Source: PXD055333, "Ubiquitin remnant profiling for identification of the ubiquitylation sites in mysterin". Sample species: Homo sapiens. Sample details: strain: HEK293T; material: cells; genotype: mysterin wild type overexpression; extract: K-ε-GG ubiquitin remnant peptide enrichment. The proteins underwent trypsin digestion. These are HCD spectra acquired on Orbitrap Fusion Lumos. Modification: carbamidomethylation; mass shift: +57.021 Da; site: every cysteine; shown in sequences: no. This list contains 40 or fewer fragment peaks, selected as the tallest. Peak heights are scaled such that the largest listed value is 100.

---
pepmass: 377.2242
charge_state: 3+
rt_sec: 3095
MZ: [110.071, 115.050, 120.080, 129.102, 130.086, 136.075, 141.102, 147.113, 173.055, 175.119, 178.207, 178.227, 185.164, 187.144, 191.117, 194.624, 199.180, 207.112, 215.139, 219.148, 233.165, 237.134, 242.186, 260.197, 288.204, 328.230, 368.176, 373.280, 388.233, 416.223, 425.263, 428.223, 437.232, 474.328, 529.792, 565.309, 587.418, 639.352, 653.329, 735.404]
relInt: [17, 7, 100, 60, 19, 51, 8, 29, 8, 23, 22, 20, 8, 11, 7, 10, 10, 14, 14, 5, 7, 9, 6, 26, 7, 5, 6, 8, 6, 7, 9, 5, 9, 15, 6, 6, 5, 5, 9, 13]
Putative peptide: DGQK[GG]LTLLK
Est. probability: 99%
Lower-ranked matches: nothing close
Source protein: Mitochondrial glutamate carrier 1 (SLC25A22, Q9H936) | Location: 97-105 | Species: Homo sapiens
Peak assignments: {"y1-H2O": 129.10, "y1-NH3": 130.09, "y1": 147.11, "b2": 173.06, "y3²⁺": 187.14, "y2-H2O": 242.19, "y2": 260.20, "y3": 373.28, "y4": 474.33, "y5": 587.42}